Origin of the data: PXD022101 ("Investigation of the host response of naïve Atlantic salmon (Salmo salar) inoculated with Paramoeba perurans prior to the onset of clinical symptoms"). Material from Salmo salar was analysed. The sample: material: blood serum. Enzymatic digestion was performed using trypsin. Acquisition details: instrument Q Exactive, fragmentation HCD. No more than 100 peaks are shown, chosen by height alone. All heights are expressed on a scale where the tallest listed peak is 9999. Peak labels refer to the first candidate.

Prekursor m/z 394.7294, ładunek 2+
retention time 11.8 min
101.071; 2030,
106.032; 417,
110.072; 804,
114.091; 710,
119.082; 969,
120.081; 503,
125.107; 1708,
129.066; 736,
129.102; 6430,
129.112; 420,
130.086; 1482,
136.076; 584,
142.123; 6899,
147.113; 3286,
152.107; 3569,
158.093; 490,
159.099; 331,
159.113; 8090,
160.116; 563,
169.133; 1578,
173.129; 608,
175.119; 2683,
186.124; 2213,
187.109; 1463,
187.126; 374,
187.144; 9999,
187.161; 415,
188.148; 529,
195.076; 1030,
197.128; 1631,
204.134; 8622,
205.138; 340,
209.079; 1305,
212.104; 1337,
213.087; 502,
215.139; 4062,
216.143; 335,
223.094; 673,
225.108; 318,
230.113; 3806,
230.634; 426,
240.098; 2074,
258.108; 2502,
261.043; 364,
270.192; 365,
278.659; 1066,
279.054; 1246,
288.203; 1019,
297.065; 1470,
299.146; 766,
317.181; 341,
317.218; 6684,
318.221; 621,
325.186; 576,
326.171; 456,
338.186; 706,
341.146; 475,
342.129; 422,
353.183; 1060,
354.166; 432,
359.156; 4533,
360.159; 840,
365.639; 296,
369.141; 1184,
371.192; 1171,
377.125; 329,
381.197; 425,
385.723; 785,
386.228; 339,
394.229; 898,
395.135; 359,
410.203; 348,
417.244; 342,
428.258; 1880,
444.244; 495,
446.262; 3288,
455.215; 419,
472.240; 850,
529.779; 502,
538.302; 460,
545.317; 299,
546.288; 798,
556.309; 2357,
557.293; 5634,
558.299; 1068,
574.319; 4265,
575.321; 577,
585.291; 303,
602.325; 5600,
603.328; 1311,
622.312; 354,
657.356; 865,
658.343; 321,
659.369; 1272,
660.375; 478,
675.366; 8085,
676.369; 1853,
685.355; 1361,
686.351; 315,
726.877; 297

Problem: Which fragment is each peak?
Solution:
- y1, 147.113
- y2, 204.134
- y3, 317.218
- y4, 446.262
- y5, 574.319
- y6, 675.366
- y6++, 338.186
- b2, 215.139
- b4, 472.240
- y1-H2O, 129.102
- y1-NH3, 130.086
- y2-H2O, 186.124
- y2-NH3, 187.109
- y5-H2O, 556.309
- y5-NH3, 557.293
- y5-H2O++, 278.659
- y6-H2O, 657.356
- y6-NH3, 658.343
- b2-H2O, 197.128
- b3-H2O, 325.186
- b3-NH3, 326.171
- b4-NH3, 455.215
- a2, 187.144
- a4, 444.244
- precursor-H2O++, 385.723
- int TQ-H2O, 212.104
- int TQ, 230.113
- int QE-H2O, 240.098
- int QE, 258.108
- int TQE-H2O, 341.146
- int QEI-H2O, 353.183
- int TQE, 359.156
- int QEI, 371.192
- immonium Q, 101.071
- y2-H2O isotope, 187.126
- a2 isotope, 188.148
- y2 isotope, 205.138
- b2 isotope, 216.143
- y3 isotope, 318.221
- int TQE isotope, 360.159
- precursor-H2O++ isotope, 386.228
- y5-NH3 isotope, 558.299
- y5 isotope, 575.321
- y6 isotope, 676.369

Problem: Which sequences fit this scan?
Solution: LTQEIGK
Posterior probability: 0.99

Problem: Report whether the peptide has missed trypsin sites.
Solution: None were missed.

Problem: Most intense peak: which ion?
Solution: You are looking at a2 at m/z 187.144, which corresponds to the first 2 residues (LT), charge 1+, minus CO.

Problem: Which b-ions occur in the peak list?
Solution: b2 and b4.